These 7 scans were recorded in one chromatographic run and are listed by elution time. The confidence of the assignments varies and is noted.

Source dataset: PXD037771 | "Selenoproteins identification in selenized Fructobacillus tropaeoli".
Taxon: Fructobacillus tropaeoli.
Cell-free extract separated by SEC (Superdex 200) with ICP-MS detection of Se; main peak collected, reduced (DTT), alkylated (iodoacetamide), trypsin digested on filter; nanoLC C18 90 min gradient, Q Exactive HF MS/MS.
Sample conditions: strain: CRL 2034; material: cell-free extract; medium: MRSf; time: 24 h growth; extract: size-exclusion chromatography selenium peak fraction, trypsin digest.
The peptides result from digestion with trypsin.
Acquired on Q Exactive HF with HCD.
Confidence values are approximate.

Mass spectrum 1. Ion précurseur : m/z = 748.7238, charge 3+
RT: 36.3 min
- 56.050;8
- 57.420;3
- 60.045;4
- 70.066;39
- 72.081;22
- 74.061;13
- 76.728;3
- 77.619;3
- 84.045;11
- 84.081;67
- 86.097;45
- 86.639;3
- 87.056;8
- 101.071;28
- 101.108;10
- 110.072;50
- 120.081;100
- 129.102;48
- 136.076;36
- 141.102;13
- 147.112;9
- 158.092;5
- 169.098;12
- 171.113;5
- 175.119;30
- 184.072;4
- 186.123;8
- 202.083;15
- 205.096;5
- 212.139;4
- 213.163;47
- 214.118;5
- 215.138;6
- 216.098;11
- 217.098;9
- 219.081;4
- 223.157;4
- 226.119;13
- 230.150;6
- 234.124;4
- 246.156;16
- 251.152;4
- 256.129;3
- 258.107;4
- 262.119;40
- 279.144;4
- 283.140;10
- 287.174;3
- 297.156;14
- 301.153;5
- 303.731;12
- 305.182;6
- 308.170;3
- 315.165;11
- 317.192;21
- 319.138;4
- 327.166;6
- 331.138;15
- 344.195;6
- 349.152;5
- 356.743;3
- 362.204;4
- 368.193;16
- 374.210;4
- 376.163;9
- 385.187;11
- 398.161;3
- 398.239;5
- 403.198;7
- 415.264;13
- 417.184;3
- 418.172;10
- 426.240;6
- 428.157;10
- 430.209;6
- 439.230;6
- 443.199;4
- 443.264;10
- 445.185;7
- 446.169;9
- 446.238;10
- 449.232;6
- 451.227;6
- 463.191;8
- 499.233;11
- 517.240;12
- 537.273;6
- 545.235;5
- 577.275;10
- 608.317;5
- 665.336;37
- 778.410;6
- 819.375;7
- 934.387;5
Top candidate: KTNVTAGEAGGITQHIGAYQAR isolated at M+1 (confidence 90%)
Elemental formula: C95H155N31O32 | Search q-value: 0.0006 | Order taken from the database: K1-T2, T5-H15
What each peak is: {"175.12": "y1", "246.16": "y2", "374.21": "y3", "537.27": "y4", "608.32": "y5", "665.34": "y6", "778.41": "y7", "230.15": "b2", "344.20": "b3", "443.26": "b4", "158.09": "y1-NH3", "212.14": "b2-H2O", "327.17": "b3-NH3", "426.24": "b4-NH3", "101.11": "a1", "415.26": "a4", "258.11": "internal AGE", "297.16": "internal TNV-H2O", "308.17": "internal HIG", "315.17": "internal TNV", "72.08": "immonium V", "74.06": "immonium T", "84.05": "immonium E-H2O", "84.08": "immonium K-NH3", "86.10": "immonium L/I", "87.06": "immonium N", "101.07": "immonium Q", "110.07": "immonium H", "136.08": "immonium Y"}

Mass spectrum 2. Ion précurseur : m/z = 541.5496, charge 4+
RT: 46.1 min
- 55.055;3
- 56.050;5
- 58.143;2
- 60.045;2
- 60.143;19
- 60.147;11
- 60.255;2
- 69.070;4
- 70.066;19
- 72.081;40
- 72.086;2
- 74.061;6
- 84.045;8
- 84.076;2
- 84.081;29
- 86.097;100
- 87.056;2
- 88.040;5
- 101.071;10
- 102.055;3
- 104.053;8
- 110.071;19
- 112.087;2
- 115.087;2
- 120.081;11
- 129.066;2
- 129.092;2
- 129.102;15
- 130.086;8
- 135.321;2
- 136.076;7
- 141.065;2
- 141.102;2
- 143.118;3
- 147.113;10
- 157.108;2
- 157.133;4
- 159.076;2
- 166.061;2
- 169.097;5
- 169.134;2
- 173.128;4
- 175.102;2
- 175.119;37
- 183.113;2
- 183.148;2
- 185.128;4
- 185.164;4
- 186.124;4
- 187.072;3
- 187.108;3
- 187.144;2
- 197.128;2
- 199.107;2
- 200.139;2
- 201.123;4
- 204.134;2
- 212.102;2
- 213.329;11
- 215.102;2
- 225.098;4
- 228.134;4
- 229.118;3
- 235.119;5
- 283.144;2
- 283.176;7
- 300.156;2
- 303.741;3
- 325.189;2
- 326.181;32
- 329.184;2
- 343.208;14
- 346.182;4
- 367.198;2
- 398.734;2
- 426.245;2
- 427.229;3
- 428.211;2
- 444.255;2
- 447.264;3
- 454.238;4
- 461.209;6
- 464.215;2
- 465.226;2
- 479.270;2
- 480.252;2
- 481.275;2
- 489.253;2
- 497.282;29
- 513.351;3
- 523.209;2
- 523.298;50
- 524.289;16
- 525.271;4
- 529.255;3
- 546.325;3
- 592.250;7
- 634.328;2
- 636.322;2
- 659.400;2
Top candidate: KGDYHGATVQVIPHITNAIK isolated at M+1 (confidence 55%)
What each peak is: {"147.11": "y1", "74.06": "y1++", "546.33": "y5", "659.40": "y6", "398.73": "y7++", "447.26": "y8++", "186.12": "b2", "464.22": "b4", "465.23": "b9++", "529.26": "b10++", "129.10": "y1-H2O", "130.09": "y1-NH3", "169.10": "b2-NH3", "283.14": "b3-H2O", "329.18": "internal TVQ", "634.33": "internal PHITNA", "70.07": "immonium P", "72.08": "immonium V", "84.05": "immonium Q-NH3", "84.08": "immonium K-NH3", "86.10": "immonium L/I", "87.06": "immonium N", "88.04": "immonium D", "101.07": "immonium Q", "110.07": "immonium H", "136.08": "immonium Y"}

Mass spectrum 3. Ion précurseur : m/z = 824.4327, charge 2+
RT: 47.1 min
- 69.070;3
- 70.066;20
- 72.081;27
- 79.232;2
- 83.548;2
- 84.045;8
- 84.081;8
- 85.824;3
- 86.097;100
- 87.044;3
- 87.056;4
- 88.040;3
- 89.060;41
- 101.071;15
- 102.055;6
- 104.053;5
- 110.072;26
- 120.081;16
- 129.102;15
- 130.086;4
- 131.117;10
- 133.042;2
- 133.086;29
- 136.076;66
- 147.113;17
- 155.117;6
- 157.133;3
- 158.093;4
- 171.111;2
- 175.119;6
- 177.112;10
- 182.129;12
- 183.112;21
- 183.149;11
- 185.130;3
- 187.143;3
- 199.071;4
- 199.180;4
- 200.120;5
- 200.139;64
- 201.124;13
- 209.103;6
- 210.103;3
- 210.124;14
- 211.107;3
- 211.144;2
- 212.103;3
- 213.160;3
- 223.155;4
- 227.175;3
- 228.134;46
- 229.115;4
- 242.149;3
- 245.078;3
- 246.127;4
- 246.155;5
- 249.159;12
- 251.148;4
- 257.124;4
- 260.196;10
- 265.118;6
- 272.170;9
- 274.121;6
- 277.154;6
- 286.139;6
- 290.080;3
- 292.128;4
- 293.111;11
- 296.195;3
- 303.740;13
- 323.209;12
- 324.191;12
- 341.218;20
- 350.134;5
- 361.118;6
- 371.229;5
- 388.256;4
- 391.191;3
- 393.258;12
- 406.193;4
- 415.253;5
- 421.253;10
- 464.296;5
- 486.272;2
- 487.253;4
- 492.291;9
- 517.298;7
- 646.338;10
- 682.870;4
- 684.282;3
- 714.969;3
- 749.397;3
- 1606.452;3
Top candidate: QVLYEGAQIEEQIK (confidence 99%)
Elemental formula: C73H118N18O25 | Precursor error: -0.4 ppm | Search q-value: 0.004 | Order taken from the database: Q1-V2, Y4-I9
What each peak is: {"147.11": "y1", "260.20": "y2", "388.26": "y3", "517.30": "y4", "646.34": "y5", "228.13": "b2", "341.22": "b3", "129.10": "y1-H2O", "130.09": "y1-NH3", "371.23": "y3-NH3", "210.12": "b2-H2O", "211.11": "b2-NH3", "323.21": "b3-H2O", "324.19": "b3-NH3", "486.27": "b4-H2O", "487.25": "b4-NH3", "101.07": "a1", "200.14": "a2", "213.16": "internal VL", "242.15": "internal QI", "249.16": "internal LY-CO", "257.12": "internal GAQ", "265.12": "internal YE-CO", "277.15": "internal LY", "293.11": "internal YE", "350.13": "internal YEG", "72.08": "immonium V", "84.05": "immonium E-H2O", "84.08": "immonium K-NH3", "86.10": "immonium L/I", "102.06": "immonium E", "136.08": "immonium Y"}

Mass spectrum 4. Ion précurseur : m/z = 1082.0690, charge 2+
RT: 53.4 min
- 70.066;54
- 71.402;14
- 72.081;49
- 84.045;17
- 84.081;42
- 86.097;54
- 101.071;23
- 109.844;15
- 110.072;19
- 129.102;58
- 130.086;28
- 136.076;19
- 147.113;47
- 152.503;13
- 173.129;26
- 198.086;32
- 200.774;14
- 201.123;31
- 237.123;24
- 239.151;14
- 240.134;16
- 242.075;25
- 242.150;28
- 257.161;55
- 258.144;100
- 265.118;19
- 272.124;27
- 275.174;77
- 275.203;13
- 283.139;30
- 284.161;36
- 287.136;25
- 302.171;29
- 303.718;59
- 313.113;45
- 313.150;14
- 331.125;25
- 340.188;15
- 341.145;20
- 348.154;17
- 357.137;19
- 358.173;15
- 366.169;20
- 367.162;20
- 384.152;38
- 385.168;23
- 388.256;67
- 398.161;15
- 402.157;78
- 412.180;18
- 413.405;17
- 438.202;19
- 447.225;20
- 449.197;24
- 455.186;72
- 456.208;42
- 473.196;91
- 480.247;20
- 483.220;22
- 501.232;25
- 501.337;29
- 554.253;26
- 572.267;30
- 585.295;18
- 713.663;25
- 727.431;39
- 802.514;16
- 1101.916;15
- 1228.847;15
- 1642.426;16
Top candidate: VDGSAAAPTAGLHWTPELLQK isolated at M+1 (confidence 90%)
Elemental formula: C97H152N26O30 | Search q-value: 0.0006 | Order taken from the database: V1-G3, S4-A6, P8-T15, P16-E17
What each peak is: {"147.11": "y1", "275.17": "y2", "388.26": "y3", "501.34": "y4", "727.43": "y6", "272.12": "b3", "501.23": "b6", "572.27": "b7", "129.10": "y1-H2O", "130.09": "y1-NH3", "257.16": "y2-H2O", "258.14": "y2-NH3", "341.15": "b4-H2O", "412.18": "b5-H2O", "483.22": "b6-H2O", "554.25": "b7-H2O", "240.13": "internal AAP", "242.15": "internal AGL", "287.14": "internal GSAA", "331.13": "internal DGSA", "340.19": "internal PEL", "70.07": "immonium P", "72.08": "immonium V", "84.05": "immonium E-H2O", "84.08": "immonium K-NH3", "86.10": "immonium L/I", "101.07": "immonium Q", "110.07": "immonium H"}

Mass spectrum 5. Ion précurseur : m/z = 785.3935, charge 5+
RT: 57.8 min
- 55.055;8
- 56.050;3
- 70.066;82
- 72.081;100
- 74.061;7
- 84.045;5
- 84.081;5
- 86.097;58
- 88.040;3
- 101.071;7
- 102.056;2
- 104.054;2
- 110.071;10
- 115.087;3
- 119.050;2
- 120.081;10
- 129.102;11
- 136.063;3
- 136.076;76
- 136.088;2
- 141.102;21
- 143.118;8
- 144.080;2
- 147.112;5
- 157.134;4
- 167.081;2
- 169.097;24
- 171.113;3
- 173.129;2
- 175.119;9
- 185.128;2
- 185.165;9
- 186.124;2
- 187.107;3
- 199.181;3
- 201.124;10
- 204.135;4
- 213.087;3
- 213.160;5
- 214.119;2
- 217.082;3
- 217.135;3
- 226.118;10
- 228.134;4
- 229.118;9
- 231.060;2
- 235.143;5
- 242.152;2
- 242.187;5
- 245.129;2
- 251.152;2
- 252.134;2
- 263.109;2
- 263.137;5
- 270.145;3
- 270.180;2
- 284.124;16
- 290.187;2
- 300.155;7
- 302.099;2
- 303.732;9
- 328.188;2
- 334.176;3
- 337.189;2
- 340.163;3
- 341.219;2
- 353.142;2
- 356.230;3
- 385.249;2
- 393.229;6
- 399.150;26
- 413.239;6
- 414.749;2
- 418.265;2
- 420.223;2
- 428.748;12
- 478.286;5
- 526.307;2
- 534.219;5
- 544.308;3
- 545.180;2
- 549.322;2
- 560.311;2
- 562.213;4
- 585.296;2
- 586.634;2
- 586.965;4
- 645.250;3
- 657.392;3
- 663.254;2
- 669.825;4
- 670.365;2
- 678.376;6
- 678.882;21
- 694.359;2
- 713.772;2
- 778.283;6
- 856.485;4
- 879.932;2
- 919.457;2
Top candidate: no reliable match

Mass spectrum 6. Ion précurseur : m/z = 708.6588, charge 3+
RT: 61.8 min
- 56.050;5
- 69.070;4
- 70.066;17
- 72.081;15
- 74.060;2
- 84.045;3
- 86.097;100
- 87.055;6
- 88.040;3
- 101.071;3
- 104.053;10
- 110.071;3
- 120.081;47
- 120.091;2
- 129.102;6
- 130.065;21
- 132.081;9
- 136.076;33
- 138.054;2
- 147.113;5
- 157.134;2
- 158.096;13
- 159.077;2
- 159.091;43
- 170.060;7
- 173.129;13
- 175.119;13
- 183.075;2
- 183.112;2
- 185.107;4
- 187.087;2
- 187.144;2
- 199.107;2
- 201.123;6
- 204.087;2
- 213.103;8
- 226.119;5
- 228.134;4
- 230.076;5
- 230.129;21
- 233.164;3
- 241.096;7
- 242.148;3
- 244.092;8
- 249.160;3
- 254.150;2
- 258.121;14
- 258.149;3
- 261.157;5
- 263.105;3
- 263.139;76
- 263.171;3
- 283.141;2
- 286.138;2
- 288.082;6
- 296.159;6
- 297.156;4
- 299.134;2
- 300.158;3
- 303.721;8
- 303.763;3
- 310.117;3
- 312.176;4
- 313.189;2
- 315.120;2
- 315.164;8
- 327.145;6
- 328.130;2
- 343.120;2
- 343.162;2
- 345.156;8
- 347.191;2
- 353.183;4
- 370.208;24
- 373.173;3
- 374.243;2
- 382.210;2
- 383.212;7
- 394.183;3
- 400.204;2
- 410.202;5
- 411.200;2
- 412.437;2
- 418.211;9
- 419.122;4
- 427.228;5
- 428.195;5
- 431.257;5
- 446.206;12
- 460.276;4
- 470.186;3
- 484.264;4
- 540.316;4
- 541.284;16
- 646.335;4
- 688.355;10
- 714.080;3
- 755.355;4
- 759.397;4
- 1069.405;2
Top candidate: WASLGDDMFINDAFGTAHR (confidence 98%)
Elemental formula: C94H134N26O29S | Precursor error: +0.7 ppm | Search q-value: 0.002 | Order taken from the database: W1-A2, L4-D12
What each peak is: {"175.12": "y1", "312.18": "y2", "383.21": "y3", "484.26": "y4", "541.28": "y5", "688.36": "y6", "759.40": "y7", "258.12": "b2", "345.16": "b3", "327.15": "b3-H2O", "230.13": "a2", "286.14": "internal LGD", "288.08": "internal GDD", "343.16": "internal IND", "373.17": "internal SLGD", "419.12": "internal GDDM", "74.06": "immonium T", "86.10": "immonium L/I", "87.06": "immonium N", "88.04": "immonium D", "104.05": "immonium M", "110.07": "immonium H", "120.08": "immonium F", "159.09": "immonium W"}

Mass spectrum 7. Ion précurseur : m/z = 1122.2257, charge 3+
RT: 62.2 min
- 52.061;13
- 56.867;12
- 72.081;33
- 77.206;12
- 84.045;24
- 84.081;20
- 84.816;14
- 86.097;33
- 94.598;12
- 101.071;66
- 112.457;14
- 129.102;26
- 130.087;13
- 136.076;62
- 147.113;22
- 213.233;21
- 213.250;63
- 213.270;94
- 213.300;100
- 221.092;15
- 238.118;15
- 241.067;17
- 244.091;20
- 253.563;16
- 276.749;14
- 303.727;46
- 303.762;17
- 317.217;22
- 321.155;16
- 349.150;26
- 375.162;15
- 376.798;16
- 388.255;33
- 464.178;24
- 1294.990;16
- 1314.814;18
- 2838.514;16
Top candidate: YGQDAESAIAVMPDLTKDQIAQANSEIDAAVK isolated at M+2 (confidence 55%)
What each peak is: {"147.11": "y1", "317.22": "y3", "388.26": "y4", "221.09": "b2", "349.15": "b3", "464.18": "b4", "129.10": "y1-H2O", "130.09": "y1-NH3", "321.16": "a3", "72.08": "immonium V", "84.05": "immonium E-H2O", "84.08": "immonium K-NH3", "86.10": "immonium L/I", "101.07": "immonium Q", "136.08": "immonium Y"}